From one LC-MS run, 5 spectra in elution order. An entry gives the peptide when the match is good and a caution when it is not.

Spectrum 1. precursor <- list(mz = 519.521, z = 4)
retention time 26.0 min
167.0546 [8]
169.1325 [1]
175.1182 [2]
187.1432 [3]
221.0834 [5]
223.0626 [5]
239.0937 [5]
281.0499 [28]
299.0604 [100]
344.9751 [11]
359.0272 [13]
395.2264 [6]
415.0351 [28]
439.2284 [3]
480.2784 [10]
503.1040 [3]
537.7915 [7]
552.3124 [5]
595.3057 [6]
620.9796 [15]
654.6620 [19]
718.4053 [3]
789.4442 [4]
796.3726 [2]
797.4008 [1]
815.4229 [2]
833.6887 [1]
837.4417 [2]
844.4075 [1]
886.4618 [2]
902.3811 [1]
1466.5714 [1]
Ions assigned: 175.1182 [y1 +R] | 718.4053 [y5] | 789.4442 [y6 +A] | 395.2264 [y6++] | 480.2784 [y8++ +GI] | 537.7915 [y9++ +D] | 595.3057 [y10++ +D] | 796.3726 [y14++] | 620.9796 [y16+++ +LR] | 654.6620 [y17+++ +T] | 815.4229 [b7] | 886.4618 [b8 +A] | 187.1432 [a2]
Proposed sequence: LTLRDESADDGIAH(cam)HLVR (0.35); or LTLRDESADDGIAHH(cam)LVR (0.35)

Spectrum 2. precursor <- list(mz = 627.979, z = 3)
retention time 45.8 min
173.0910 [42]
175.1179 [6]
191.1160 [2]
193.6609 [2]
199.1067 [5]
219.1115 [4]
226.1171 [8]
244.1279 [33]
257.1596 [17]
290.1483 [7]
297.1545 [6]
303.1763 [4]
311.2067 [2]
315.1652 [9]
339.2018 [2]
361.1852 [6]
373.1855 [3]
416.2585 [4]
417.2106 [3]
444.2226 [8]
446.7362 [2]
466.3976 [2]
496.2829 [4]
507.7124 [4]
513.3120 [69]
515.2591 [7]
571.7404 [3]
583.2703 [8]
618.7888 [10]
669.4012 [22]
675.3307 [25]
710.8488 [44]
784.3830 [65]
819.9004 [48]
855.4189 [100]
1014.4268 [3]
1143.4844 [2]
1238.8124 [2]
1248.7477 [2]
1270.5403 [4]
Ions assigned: 175.1179 [y1 +R] | 303.1763 [y2 +Q] | 416.2585 [y3 +L] | 513.3120 [y4 +P] | 257.1596 [y4++] | 669.4012 [y6 +GV] | 583.2703 [y10++] | 618.7888 [y11++ +A] | 675.3307 [y12++ +L] | 710.8488 [y13++ +A] | 784.3830 [y14++ +F] | 819.9004 [y15++ +A] | 855.4189 [y16++ +A] | 173.0910 [b2 +TA] | 244.1279 [b3 +A] | 315.1652 [b4 +A] | 1014.4268 [b10] | 1270.5403 [b13 +QAG] | 496.2829 [y4-NH3] | 226.1171 [b3-H2O] | 297.1545 [b4-H2O] | 444.2226 [b5-H2O] | 515.2591 [b6-H2O] | 191.1160 [internal AF-CO] | 219.1115 [internal AF] | 290.1483 [internal AAF] | 339.2018 [internal PLQ] | 361.1852 [internal AAAF]
Proposed sequence: TAAAFALAC(cam)DQAGVPLQR + a sodium ion in place of a proton (+21.982 Da) (site open) (0.90)
Protein's organism: Mycolicibacterium smegmatis

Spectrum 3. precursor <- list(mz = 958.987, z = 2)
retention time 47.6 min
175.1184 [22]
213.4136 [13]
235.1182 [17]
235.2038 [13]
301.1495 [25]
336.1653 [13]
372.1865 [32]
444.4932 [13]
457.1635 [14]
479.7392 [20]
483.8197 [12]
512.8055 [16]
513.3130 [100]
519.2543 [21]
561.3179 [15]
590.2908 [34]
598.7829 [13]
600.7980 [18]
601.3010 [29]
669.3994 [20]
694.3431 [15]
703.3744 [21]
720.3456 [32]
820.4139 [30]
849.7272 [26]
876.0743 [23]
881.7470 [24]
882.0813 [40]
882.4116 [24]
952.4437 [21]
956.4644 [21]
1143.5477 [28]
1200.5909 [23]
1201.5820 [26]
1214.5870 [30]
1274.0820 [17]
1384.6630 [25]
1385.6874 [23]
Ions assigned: 175.1184 [y1 +R] | 513.3130 [y4 +PLQ] | 669.3994 [y6 +GV] | 1143.5477 [y10] | 1214.5870 [y11 +A] | 301.1495 [b3 +(cam)-TAA] | 372.1865 [b4 +A] | 519.2543 [b5 +F] | 590.2908 [b6 +A] | 703.3744 [b7 +L]
Proposed sequence: (cam)-TAAAFALAC(cam)DQAGVPLQR (0.75)

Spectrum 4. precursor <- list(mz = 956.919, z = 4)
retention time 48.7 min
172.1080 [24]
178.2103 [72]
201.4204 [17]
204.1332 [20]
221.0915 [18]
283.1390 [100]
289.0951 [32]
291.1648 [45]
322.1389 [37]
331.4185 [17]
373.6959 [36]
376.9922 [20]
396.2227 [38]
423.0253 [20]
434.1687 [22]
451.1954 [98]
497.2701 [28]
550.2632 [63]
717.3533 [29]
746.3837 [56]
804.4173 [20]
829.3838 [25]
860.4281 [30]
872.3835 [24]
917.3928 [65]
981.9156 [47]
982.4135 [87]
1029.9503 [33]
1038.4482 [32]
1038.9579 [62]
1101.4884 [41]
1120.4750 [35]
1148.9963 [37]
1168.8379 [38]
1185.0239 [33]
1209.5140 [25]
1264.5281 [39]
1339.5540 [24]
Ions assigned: 204.1332 [y2 +GK] | 291.1648 [y3 +S] | 451.1954 [y4 +C(cam)] | 550.2632 [y5 +V] | 746.3837 [y7 +PV] | 373.6959 [y7++] | 860.4281 [y9 +GG] | 982.4135 [y20++] | 1038.9579 [y21++ +L] | 1120.4750 [y22++ +Y] | 1148.9963 [y23++ +G] | 1264.5281 [y25++ +C(cam)A] | 917.3928 [y35++++] | 322.1389 [b3 +SAY] | 717.3533 [b7] | 434.1687 [y4-NH3] | 1101.4884 [y12-H2O] | 1029.9503 [y21-H2O++] | 1209.5140 [b23-NH3++] | 221.0915 [internal GY] | 283.1390 [internal PGQ] | 289.0951 [internal C(cam)AG] | 396.2227 [internal PGQI] | 497.2701 [internal PGQIT]
Proposed sequence: SAYPGQITSNMFC(cam)AGYLEGGKDSC(cam)Q(-nh3)GDSGGPVVC(cam)SGK (0.30)

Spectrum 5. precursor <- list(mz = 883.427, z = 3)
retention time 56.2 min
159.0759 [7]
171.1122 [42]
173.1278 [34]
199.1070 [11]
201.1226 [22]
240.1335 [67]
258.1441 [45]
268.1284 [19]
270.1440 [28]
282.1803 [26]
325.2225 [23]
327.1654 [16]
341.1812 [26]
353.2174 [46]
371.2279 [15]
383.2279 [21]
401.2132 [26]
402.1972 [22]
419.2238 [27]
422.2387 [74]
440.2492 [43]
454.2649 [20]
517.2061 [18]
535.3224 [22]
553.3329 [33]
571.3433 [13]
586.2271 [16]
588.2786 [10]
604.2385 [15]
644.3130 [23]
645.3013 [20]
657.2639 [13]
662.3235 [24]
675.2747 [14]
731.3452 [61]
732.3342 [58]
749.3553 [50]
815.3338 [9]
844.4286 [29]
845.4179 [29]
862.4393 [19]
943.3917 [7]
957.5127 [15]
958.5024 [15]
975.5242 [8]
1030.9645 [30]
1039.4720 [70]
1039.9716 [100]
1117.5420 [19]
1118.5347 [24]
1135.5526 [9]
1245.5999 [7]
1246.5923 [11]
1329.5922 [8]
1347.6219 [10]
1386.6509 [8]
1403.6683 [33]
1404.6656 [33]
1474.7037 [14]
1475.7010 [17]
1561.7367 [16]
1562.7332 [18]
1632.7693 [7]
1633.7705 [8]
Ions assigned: none
Proposed sequence: not identified

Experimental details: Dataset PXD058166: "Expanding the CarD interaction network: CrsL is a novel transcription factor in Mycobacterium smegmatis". Taxonomy: Mycolicibacterium smegmatis. FLAG pull-downs were used to find interaction partners of the essential transcription factor CarD and of ApeB in Mycobacterium smegmatis. Eluates from CarD-FLAG, ApeB-FLAG and untagged wild-type strains were analysed at exponential and stationary growth phase, one run each. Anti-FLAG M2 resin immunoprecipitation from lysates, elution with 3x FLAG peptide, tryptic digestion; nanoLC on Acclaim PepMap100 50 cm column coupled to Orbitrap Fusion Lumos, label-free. Recorded for this sample: material: cells; genotype: ApeB-FLAG; treatment: anhydrotetracycline induction; dose: 10 ng/mL anhydrotetracycline; time: exponential phase (6 h); medium: Middlebrook 7H9 with 0.2% glycerol and 0.05% Tween 80; extract: anti-FLAG immunoprecipitation eluate. The enzyme used for digestion was trypsin. Instrument: Orbitrap Fusion Lumos (fragmentation by HCD).